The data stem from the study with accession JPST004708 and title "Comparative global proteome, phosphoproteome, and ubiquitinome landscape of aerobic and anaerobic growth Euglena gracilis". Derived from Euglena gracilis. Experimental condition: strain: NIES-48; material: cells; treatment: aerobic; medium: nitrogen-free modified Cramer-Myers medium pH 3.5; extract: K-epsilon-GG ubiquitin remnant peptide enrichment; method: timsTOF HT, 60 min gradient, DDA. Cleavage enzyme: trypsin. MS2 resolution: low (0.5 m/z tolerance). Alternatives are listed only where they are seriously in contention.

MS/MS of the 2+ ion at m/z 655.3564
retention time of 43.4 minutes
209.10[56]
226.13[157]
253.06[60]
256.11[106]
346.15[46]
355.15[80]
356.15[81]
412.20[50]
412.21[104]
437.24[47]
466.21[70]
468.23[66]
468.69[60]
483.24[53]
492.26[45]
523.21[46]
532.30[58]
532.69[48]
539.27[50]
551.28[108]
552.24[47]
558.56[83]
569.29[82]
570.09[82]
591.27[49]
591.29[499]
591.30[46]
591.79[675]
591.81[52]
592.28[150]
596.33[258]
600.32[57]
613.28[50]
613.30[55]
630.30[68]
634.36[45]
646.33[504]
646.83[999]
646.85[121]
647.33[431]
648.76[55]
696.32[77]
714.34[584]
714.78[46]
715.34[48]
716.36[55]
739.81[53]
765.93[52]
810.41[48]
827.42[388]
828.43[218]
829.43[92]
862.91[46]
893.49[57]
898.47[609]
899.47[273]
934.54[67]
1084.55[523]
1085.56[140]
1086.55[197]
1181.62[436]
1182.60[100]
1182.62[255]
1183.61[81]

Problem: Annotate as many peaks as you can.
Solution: 613.30 [y5]; 714.34 [y6 +T]; 827.42 [y7 +L]; 898.47 [y8 +A]; 1084.55 [y9 +W]; 1181.62 [y10 +P]; 591.79 [y10²⁺]; 226.13 [b2 +KP]; 412.21 [b3 +W]; 483.24 [b4 +A]; 596.33 [b5 +L]; 696.32 [y6-H2O]; 810.41 [y7-NH3]; 209.10 [b2-NH3]; 646.33 [prec-H2O²⁺]; 828.43 [y7+i]; 899.47 [y8+i]; 1085.56 [y9+i]; 1182.60 [y10+i]

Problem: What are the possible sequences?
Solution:
#1 KPWALTFSFGR | 0.99

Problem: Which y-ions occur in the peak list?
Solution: y5, y6, y7, y8, y9 and y10.

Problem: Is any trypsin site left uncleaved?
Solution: There are none.

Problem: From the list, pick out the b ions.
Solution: b2, b3, b4 and b5.